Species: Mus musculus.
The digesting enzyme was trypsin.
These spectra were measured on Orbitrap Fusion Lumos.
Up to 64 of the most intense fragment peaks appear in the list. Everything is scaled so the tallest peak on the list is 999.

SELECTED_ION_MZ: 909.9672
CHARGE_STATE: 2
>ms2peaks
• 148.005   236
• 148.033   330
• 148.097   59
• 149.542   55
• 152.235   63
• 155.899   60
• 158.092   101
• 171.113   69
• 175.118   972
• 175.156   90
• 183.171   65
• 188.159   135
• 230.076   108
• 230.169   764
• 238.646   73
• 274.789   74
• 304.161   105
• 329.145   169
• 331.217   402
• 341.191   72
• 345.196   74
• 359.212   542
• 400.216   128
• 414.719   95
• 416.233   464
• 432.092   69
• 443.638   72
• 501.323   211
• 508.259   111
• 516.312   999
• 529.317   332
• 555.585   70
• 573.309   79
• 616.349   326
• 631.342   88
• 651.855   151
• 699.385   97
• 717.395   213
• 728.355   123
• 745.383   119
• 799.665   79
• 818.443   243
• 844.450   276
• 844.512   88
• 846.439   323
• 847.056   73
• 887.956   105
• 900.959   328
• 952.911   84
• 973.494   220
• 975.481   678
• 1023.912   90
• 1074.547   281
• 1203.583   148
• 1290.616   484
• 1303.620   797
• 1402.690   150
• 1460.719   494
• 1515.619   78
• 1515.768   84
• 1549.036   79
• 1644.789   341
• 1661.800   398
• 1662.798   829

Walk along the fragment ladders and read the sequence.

The precursor ion at m/z 909.9672 carries charge 2+, so its neutral mass is 1817.920 Da.

With water plus a proton (19.018) as the starting point, the y ladder from the C-terminus reads:
y1 175.118: +156.100 = R
y2 304.161: +129.043 = E
y4 516.312: +212.151 = perhaps L/I + V (order unknown)
y5 631.342: +115.030 = D
y6 745.383: +114.041 = N
y7 844.450: +99.067 = V
y8 973.494: +129.044 = E
y10 1203.583: +230.089 = perhaps E + T, or M + V (order unknown)
y11 1290.616: +87.033 = S
y13 1460.719: +170.103 = perhaps A + V, or G + L/I (order unknown)
Beyond the last y ion, up to the whole peptide (MH+): 358.21 = E with the terminal +229.16

b ions read from the N-terminal end; the starting point is a proton (1.007):
b1 359.212: +358.205 = E with the terminal +229.16
b2 416.233: +57.021 = G
b3 529.317: +113.084 = L/I
b4 616.349: +87.032 = S
b5 717.395: +101.046 = T
b6 846.439: +129.044 = E
b7 975.481: +129.042 = E
b8 1074.547: +99.066 = V
b10 1303.620: +229.073 = perhaps D + N (order unknown)
b11 1402.690: +99.070 = V
b12 1515.768: +113.078 = L/I
Between the last b ion and the whole peptide (MH+ - H2O): 285.15 = perhaps E + R, or V + W (order unknown)

Spectrum assigned to (tmt)-EGLSTEEVNDVLER (calc. 1817.921 Da). Telling L from I takes more than these masses.

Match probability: 99%
Annotation: y1-NH3 = 158.092, internal GL = 171.113, y1 = 175.118, internal ND = 230.076, cleaved tag = 230.169, y2 = 304.161, internal VND = 329.145, a1 = 331.217, b1 = 359.212, y3-NH3 = 400.216, b2 = 416.233, a3 = 501.323, y4 = 516.312, b3 = 529.317, b4 = 616.349, y5 = 631.342, b5-H2O = 699.385, b5 = 717.395, y6-NH3 = 728.355, y6 = 745.383, a6 = 818.443, y7 = 844.450, b6 = 846.439, precursor-H2O++ = 900.959, y8 = 973.494, b7 = 975.481, b8 = 1074.547, y10 = 1203.583, y11 = 1290.616, b10 = 1303.620, b11 = 1402.690, y13 = 1460.719, b12 = 1515.768